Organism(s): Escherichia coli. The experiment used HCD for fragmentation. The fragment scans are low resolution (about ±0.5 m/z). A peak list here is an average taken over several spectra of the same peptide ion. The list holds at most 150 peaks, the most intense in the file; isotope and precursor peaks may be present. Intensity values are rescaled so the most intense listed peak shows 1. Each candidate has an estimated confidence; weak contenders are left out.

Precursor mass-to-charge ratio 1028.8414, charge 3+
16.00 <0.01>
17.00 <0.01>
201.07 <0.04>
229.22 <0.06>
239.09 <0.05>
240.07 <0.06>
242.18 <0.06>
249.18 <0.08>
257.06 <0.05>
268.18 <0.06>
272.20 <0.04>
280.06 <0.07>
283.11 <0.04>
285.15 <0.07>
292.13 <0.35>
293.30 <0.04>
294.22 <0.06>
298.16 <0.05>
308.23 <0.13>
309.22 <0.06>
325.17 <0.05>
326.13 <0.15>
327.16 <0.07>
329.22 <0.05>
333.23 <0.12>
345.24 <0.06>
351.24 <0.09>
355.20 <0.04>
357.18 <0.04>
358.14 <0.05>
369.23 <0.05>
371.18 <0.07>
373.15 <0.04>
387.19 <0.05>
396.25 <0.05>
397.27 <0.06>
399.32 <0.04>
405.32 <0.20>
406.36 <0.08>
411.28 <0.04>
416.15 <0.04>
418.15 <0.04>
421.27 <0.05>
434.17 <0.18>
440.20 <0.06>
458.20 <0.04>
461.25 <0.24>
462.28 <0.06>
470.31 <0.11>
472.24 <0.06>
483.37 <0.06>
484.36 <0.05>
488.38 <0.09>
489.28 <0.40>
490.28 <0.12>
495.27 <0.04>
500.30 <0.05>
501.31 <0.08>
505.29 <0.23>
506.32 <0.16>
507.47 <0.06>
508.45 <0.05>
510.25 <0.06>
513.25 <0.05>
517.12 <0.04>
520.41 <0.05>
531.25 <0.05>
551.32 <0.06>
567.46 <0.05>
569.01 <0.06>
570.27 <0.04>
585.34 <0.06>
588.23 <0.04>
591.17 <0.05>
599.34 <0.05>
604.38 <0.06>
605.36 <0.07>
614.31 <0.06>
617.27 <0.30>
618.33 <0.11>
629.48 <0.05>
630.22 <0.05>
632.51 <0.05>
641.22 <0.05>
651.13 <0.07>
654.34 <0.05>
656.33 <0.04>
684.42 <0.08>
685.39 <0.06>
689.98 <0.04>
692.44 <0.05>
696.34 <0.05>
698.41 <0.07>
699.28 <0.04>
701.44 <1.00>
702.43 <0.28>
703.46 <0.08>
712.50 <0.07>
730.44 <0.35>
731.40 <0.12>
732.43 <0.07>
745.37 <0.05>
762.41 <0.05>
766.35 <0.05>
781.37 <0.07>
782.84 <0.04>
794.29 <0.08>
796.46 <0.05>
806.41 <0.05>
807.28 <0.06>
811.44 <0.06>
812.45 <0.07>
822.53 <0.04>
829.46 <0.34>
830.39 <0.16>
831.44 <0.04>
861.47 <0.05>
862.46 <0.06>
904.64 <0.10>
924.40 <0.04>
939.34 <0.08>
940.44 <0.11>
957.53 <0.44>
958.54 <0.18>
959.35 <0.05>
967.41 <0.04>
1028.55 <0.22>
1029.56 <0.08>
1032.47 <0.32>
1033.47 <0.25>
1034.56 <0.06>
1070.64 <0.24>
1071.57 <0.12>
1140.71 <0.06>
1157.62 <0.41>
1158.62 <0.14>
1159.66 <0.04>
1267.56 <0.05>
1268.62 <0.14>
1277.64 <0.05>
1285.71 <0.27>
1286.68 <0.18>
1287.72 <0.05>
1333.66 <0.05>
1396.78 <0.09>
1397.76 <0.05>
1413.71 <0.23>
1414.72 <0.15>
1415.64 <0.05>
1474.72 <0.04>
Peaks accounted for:
  298.16 a3
  308.23 b3-H2O
  326.13 b3
  333.23 y3
  351.24 y7 2+
  434.17 y4
  461.25 a4
  472.24 b4-NH3
  489.28 b4
  490.28 b4 M+1
  505.29 y5
  599.34 b5-H2O
  604.38 y6
  617.27 b5
  618.33 b5 M+1
  684.42 y7-NH3
  701.44 y7
  730.44 b6
  731.40 b6 M+1
  811.44 y8-H2O
  812.45 y8-NH3
  829.46 y8
  830.39 y8 M+1
  861.47 b7
  862.46 y15 2+
  940.44 y9-NH3
  957.53 y9
  958.54 y9 M+1
  1070.64 y10
  1071.57 y10 M+1
  1157.62 y11
  1158.62 y11 M+1
  1268.62 y12-NH3
  1285.71 y12
  1286.68 y12 M+1
  1413.71 y13
  1414.72 y13 M+1
Peptide: Q(-17.03)TLYQLMDGLNTFYQQSLQQPVATSAR
Estimated probability: 0.99
Elemental formula: C136H210N36O44S; Calculated monoisotopic mass: 3083.5022 Da; Share of listed intensity explained: 49%; Backbone bonds with an ion: 17 of 26; Protein match: DNA primase (dnaG, P0ABS5); Position in protein: 114-140; Taxon: Escherichia coli; Order not shown by the fragments: Q1-L3, D8-T12, F13-Y14, S25-R27